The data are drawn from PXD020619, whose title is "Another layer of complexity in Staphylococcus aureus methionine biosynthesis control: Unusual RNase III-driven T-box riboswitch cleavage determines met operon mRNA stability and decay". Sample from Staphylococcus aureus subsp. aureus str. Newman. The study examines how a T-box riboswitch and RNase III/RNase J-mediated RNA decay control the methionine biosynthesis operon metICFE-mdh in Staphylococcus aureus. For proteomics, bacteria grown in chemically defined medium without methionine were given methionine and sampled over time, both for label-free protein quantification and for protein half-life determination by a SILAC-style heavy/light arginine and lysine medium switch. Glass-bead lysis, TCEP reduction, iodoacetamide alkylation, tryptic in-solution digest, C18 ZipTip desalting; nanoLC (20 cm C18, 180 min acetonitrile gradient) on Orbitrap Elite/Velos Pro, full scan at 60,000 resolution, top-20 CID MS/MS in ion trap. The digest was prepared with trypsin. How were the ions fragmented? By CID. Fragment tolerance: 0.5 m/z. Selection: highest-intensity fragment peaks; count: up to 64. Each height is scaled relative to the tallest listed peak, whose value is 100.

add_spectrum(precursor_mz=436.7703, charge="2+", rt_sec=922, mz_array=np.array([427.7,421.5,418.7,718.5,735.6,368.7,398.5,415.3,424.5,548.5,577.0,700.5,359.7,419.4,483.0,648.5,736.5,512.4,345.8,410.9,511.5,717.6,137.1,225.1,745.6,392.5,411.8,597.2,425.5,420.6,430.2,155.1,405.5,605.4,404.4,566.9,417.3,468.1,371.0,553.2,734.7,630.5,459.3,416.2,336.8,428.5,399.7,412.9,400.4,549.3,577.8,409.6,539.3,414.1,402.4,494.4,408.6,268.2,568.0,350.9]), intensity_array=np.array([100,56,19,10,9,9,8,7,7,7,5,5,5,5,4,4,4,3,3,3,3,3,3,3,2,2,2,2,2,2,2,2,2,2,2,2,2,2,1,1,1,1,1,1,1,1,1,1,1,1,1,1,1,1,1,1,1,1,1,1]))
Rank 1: HSK(+8.01)PFLK(+8.01)
Assignment confidence: 99%
Lower-ranked matches: none found
PTMs: a heavy SILAC label on K3 and a heavy SILAC label on K7; Elemental formula: C29[13C]12H65N7[15N]4O9; Share of listed intensity explained: 48%; Backbone bonds with an ion: 4 of 6; Protein's organism: Staphylococcus aureus
Annotation: 137.1: y1-18, 225.1: b2, 368.7: y6(2+), 415.3: y3, 416.2: y3 iso1, 427.7: precursor-18(2+), 512.4: y4, 648.5: y5, 700.5: b6-18, 717.6: y6-18, 718.5: b6 or y6-17, 735.6: y6, 736.5: y6 iso1